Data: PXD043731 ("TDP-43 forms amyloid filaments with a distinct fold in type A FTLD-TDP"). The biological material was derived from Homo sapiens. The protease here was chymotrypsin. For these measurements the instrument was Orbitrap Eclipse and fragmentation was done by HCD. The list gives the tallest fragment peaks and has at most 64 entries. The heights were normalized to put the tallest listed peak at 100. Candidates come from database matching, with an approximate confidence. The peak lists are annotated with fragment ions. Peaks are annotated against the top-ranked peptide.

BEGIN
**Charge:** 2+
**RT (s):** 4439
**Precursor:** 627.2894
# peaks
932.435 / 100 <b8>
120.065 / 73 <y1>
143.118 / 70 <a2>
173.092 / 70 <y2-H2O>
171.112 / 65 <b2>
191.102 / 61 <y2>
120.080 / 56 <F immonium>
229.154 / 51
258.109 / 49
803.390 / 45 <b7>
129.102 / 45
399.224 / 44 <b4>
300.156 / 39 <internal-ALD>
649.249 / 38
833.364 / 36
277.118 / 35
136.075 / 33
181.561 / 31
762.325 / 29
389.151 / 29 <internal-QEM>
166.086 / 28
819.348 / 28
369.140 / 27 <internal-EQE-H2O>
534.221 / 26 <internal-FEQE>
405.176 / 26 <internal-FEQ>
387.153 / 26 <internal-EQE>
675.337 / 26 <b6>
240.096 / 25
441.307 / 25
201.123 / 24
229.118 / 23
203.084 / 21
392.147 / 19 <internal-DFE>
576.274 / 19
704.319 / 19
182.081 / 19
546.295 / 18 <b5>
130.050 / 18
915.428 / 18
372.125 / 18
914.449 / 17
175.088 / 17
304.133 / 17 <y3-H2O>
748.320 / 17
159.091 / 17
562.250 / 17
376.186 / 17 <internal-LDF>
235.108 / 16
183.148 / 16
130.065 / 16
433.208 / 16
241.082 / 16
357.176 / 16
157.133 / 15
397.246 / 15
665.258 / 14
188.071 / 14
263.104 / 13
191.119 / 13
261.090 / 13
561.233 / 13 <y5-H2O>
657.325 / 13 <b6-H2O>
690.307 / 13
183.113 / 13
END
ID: VALDFEQEMAT
Estimated probability: 0.99
Other contenders: none in contention
Modifications: none
Elemental formula: C54H84N12O20S
Calculated monoisotopic mass: 1252.5646 Da
Share of listed intensity explained: 48%
Bond coverage: 8 of 10
Measured neutral mass: 1252.564 Da
Termini: one end was not made by the enzyme
Stretches of unproven order: V1-A2, L3-D4